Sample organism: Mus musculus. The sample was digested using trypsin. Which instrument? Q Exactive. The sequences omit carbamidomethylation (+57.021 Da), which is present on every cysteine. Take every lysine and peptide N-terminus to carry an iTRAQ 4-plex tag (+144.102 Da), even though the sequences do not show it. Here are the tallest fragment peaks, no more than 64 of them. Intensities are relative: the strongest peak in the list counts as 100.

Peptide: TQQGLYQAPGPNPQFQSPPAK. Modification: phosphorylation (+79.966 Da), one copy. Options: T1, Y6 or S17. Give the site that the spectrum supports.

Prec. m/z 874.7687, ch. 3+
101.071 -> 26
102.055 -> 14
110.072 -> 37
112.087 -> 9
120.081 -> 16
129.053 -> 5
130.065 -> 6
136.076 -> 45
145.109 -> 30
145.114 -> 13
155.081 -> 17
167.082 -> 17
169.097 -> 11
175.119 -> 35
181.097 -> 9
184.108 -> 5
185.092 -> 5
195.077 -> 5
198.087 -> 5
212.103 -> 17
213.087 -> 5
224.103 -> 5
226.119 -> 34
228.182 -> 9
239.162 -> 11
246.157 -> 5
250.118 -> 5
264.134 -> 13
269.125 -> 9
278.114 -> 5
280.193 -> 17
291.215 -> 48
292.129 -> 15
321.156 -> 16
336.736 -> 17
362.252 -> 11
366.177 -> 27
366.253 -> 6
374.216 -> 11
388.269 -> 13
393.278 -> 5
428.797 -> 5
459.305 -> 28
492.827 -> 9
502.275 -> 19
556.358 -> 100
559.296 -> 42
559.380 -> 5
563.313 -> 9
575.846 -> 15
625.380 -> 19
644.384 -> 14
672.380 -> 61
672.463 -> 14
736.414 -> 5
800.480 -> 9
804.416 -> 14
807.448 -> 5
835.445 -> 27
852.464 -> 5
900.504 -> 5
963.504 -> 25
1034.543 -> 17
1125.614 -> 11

S17 is the site: TQQGLYQAPGPNPQFQS(ph)PPAK. b6 at 835.445, b7 at 963.504 and b8 at 1034.543 will fit S17 but will not fit Y6. When tested against b4 at 559.296, b5 at 672.380 and b6 at 835.445, the placement at S17 holds and the placement at T1 does not.

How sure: almost certain, 99%
What each peak is: {"imm Q": 101.07, "imm F": 120.08, "imm Y": 136.08, "intact tag": 145.11, "internal-PG": 155.08, "internal-AP": 169.10, "internal-PN-CO": 184.11, "internal-PN": 212.10, "internal-PQ": 226.12, "b1": 246.16, "internal-YQ-CO": 264.13, "internal-GPN": 269.13, "y1": 291.22, "internal-YQ": 292.13, "y2": 362.25, "internal-PGPN": 366.18, "b2": 374.22, "y3": 459.31, "b3": 502.28, "y4": 556.36, "b4": 559.30, "y9-H3PO4++": 563.31, "y5-H3PO4": 625.38, "a5": 644.38, "b5": 672.38, "a6": 807.45, "b6": 835.45, "y7-H3PO4": 900.50, "b7": 963.50, "b8": 1034.54, "y9-H3PO4": 1125.61}